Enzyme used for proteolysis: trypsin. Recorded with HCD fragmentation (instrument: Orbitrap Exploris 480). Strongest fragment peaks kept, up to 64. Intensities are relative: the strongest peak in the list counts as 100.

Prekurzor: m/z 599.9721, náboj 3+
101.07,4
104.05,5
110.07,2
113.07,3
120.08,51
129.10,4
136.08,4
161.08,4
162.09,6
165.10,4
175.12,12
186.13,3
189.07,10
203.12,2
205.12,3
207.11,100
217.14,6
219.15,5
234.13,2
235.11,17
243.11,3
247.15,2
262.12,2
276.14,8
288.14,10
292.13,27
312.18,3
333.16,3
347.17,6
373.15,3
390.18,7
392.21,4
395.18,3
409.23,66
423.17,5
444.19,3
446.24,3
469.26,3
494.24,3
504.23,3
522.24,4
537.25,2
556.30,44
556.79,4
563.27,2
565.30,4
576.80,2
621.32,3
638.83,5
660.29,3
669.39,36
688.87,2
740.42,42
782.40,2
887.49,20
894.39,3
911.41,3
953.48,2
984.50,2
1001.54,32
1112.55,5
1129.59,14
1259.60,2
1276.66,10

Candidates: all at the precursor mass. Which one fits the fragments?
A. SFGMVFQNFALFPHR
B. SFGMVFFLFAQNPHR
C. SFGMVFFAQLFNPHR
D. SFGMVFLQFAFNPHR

It's A: SFGMVFQNFALFPHR. The b and y ions that match come to 19 for A, 13 for B, 13 for C and 13 for D.

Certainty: very strong, 99%
Peak annotations:
- 175.12: y1
- 312.18: y2
- 409.23: y3
- 205.12: y3²⁺
- 556.30: y4
- 669.39: y5
- 740.42: y6
- 887.49: y7
- 1001.54: y8
- 1129.59: y9
- 565.30: y9²⁺
- 1276.66: y10
- 638.83: y10²⁺
- 782.40: y13²⁺
- 235.11: b2
- 292.13: b3
- 423.17: b4
- 522.24: b5
- 911.41: b8
- 392.21: y3-NH3
- 984.50: y8-NH3
- 556.79: y9-NH3²⁺
- 504.23: b5-H2O
- 894.39: b8-NH3
- 207.11: a2
- 395.18: a4
- 494.24: a5
- 161.08: int(GM-CO)
- 189.07: int(GM)
- 219.15: int(VF-CO)
- 234.13: int(NF-CO)
- 247.15: int(VF)
- 262.12: int(NF)
- 276.14: int(FQ)
- 288.14: int(GMV)
- 333.16: int(NFA)
- 390.18: int(FQN)
- 446.24: int(NFAL)
- 537.25: int(FQNF)
- 101.07: imm. Q
- 104.05: imm. M
- 110.07: imm. H
- 120.08: imm. F